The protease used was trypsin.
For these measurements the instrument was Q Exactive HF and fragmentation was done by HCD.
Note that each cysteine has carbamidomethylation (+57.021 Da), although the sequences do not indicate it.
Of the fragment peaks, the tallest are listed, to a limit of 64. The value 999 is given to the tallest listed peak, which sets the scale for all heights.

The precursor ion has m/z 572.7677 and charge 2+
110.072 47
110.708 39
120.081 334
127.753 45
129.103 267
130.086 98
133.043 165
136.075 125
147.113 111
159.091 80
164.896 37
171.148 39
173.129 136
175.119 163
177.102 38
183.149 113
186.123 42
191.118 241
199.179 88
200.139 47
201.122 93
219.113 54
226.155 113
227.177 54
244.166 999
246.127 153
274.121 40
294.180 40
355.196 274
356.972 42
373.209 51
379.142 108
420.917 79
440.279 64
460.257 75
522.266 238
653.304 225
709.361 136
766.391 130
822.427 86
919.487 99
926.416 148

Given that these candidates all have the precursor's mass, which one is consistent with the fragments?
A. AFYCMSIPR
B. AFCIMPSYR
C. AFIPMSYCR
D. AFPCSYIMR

B; AFCIMPSYR. b and y ion matches: 3 for A, 7 for B, 3 for C and 3 for D.

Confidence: 99%
Peak annotations: 175.119 y1 | 522.266 y4 | 653.304 y5 | 766.391 y6 | 926.416 y7 | 219.113 b2 | 379.142 b3 | 191.118 a2 | 120.081 imm. F | 133.043 imm. C(cam) | 136.075 imm. Y